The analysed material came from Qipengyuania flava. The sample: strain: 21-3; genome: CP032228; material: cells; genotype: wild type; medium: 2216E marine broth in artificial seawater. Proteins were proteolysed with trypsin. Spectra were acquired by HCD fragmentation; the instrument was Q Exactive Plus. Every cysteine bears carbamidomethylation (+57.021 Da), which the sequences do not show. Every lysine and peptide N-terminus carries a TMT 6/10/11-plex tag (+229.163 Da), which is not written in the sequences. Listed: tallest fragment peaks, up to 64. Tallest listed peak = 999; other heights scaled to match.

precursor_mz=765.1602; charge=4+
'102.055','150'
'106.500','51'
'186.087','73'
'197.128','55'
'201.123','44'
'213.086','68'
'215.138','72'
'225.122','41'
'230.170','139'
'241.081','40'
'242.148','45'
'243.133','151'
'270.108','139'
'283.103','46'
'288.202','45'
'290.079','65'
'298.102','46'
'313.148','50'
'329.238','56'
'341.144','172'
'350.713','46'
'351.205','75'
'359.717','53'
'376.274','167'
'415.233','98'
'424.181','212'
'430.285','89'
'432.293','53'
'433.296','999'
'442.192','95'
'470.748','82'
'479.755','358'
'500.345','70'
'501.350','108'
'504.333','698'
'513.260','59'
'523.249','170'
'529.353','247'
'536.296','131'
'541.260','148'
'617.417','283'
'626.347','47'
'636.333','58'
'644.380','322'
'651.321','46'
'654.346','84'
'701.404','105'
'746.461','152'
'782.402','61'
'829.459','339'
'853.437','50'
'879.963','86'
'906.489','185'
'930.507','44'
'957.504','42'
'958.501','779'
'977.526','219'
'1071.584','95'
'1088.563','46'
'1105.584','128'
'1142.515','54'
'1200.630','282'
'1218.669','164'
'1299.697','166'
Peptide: VTVDGQEIEVPDGATVLQACELAGK
Confidence: 0.99
Modified residues: only the fixed ones
Chemical formula: C126[13C]8H223N31[15N]2O45S
Monoisotopic mass: 3056.6106 Da
Explained intensity: 76%
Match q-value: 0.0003
Order taken from the database: P11-V16
Assignments:
102.055 Imm-E
186.087 int GQ
197.128 int VP
201.123 int TV
213.086 int PD
215.138 int EI-CO
225.122 int EI-H2O
230.170 tag ion
242.148 int LQ
243.133 int EI
270.108 int PDG
290.079 int CE
329.238 b1
341.144 int PDGA
376.274 y1
430.285 b2
433.296 y2
442.192 int PDGAT
504.333 y3
529.353 b3
541.260 int PDGATV
617.417 y4
644.380 b4
701.404 b5
746.461 y5
829.459 b6
879.963 y15++
906.489 y6
930.507 a7
958.501 b7
977.526 y7
1071.584 b8
1088.563 y8-NH3
1105.584 y8
1200.630 b9
1218.669 y9
1299.697 b10